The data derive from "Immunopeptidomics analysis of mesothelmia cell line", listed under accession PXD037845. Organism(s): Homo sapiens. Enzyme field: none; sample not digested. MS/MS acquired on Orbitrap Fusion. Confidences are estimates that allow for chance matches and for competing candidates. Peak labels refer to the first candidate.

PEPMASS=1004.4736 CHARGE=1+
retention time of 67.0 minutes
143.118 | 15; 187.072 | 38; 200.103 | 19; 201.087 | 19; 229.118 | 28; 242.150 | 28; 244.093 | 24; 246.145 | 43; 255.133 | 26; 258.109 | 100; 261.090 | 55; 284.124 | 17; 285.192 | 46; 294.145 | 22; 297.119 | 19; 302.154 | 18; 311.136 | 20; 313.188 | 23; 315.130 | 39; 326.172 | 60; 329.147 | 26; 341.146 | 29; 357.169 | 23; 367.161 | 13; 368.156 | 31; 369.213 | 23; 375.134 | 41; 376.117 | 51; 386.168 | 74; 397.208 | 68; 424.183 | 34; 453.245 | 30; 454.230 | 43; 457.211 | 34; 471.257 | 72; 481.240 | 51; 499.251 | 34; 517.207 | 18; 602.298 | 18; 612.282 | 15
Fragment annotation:
187.072	b2
200.103	int AAG
242.150	int AGI
246.145	y2
258.109	b3
302.154	int GIM
313.188	int AAGI
329.147	b4
368.156	b5-H2O
375.134	int MEN
386.168	b5
471.257	a6
481.240	b6-H2O
499.251	b6
612.282	b7-H2O
Sequence: GEAAGIMENI
Reliability: very high
Chemical formula: C41H69N11O16S
Calculated monoisotopic mass: 1003.4644 Da
Mass error: +1.9 ppm
Explained intensity: 44%
Bonds covered: 6 of 9
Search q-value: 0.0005
Source protein: Lysine-specific histone demethylase 1A (KDM1A, O60341)
Residues: 709-718
Order not shown by the fragments: G1-E2, M7-E8, N9-I10